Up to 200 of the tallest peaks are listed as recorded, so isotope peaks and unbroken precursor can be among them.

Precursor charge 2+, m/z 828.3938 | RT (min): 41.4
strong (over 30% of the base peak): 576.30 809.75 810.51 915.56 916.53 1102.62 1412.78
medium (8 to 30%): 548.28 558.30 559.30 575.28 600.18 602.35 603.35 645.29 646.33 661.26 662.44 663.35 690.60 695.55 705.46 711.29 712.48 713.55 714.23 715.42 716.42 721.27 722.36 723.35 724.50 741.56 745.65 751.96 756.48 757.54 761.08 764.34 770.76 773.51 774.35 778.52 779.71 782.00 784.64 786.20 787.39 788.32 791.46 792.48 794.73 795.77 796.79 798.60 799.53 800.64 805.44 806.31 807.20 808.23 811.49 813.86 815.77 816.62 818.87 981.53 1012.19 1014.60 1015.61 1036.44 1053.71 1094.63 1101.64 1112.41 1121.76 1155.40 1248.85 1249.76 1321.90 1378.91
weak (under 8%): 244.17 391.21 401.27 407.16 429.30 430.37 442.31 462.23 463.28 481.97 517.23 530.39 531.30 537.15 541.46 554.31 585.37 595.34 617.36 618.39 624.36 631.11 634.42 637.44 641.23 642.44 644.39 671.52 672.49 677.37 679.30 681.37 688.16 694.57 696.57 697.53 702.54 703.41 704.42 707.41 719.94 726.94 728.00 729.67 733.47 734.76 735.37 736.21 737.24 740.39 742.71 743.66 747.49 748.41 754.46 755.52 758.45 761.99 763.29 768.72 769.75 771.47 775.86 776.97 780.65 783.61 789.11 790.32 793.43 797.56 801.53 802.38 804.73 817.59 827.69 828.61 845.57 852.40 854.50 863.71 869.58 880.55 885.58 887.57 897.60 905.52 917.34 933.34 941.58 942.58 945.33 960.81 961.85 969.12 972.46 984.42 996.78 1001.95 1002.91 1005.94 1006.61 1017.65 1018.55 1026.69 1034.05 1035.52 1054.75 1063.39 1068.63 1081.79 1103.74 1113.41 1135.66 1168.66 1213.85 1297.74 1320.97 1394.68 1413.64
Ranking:
1) YNEFSVSLLN[+0.9840]EDPK (90%)
2) YN[+0.9840]EFSVSLLNEDPK (5%)
Modifications: deamidation on N10; Chemical formula: C74H110N16O27; Calculated monoisotopic mass: 1654.7726 Da; Mass error: +0.3 ppm; Protein: HEAT repeat-containing protein 1 (HEATR1, Q9H583); Residues: 1067-1080; Stretches of unproven order: Y1-E3, S7-L8, P13-K14
Annotated peaks, taking the likeliest candidate: 244.17 [y2], 407.16 [b3], 554.31 [b4], 603.35 [y5], 624.36 [b5-NH3], 641.23 [b5], 716.42 [y6], 722.36 [b6-H2O], 723.35 [b6-NH3], 740.39 [b6], 916.53 [y8], 917.34 [y8+i], 1015.61 [y9], 1053.71 [b9], 1054.75 [b9+i], 1102.62 [y10], 1103.74 [y10+i], 1168.66 [b10], 1249.76 [y11], 1297.74 [b11], 1394.68 [b12-H2O], 1412.78 [b12], 1413.64 [b12+i]

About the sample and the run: Biological source: Homo sapiens. Sample conditions: strain: HEK293T; material: cells; treatment: bait: MALAT1-targeting guide RNA; method: CARPID proximity labelling, LC-MS/MS. Digestion was done with trypsin. Fragment tolerance: 0.5 m/z.